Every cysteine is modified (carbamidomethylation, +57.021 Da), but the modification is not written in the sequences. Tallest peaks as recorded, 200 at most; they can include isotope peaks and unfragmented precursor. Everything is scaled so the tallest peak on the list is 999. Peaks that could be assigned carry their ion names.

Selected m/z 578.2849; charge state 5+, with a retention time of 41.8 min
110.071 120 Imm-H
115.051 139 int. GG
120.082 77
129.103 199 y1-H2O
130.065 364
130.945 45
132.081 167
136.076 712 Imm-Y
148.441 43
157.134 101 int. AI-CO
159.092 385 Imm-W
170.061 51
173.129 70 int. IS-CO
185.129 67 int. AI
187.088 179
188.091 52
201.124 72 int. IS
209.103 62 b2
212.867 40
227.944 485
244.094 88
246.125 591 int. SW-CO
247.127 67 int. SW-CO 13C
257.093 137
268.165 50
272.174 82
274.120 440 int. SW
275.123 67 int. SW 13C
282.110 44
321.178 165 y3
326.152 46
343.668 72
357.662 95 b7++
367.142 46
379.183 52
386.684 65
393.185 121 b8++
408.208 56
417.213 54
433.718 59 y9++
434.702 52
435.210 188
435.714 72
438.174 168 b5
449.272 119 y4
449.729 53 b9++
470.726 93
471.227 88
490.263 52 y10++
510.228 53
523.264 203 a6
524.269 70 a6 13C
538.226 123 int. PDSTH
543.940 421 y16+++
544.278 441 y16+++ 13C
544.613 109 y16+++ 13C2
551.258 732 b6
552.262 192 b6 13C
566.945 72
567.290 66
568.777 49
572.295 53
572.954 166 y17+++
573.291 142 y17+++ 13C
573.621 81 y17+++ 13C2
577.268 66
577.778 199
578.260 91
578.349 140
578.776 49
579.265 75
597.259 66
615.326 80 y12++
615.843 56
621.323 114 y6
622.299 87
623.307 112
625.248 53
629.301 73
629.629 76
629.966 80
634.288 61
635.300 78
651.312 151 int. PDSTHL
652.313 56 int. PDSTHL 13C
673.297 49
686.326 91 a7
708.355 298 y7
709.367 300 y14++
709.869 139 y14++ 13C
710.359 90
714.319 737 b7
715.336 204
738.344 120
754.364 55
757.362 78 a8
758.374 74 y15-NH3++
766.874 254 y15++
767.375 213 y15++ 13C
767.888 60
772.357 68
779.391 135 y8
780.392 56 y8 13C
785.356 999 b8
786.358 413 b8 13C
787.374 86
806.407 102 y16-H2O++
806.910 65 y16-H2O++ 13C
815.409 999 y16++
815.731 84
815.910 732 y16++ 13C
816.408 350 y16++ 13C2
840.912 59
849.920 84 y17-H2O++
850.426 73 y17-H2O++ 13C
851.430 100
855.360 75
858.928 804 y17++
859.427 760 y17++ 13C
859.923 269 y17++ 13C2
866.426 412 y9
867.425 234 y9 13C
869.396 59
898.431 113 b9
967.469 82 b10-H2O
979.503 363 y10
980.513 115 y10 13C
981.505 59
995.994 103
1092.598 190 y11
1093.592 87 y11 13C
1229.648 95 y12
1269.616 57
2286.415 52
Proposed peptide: AHDGGIYAISWSPDSTHLLSASGDKSSK [almost certain, 99%]
Formula: C125H191N35O44; Calculated mass: 2886.3784 Da; Share of listed intensity explained: 74%; Cleavages seen: 19 of 27; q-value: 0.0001; Precursor neutral mass: 2886.388 Da

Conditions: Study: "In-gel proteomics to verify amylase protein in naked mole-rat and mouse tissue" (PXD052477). The study covers Mus musculus and Heterocephalus glaber. The sample: extract: in-gel tryptic digest. Digestion: trypsin. Instrument: Orbitrap Exploris 480; fragmentation: HCD.